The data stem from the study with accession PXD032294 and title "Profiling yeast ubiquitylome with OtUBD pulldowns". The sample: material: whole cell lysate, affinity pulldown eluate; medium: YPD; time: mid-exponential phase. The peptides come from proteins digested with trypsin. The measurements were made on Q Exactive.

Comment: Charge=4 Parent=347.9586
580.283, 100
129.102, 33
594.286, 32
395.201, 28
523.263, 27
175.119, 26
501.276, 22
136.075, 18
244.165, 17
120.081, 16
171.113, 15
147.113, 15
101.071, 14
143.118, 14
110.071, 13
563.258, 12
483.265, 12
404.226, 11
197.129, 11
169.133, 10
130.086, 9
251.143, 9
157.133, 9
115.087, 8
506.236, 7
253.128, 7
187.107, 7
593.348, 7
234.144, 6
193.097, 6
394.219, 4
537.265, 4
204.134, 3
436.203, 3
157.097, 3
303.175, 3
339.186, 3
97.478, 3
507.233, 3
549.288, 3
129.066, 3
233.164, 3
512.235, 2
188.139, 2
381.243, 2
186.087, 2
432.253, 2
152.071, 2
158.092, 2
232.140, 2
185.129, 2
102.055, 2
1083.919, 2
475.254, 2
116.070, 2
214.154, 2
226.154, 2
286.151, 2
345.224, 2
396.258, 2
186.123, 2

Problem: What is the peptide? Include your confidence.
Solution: KGHAKPVAVPTQR
Chance of being right: 99%

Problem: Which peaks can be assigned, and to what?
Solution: 101.071 imm Q, 110.071 imm H, 158.092 y1-NH3, 175.119 y1, 186.123 b2, 251.143 y4++, 286.151 y2-NH3, 303.175 y2, 394.219 b4, 404.226 y3, 483.265 y4-H2O, 501.276 y4, 593.348 y11-H2O++

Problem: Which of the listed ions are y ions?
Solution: y1, y2, y3 and y4.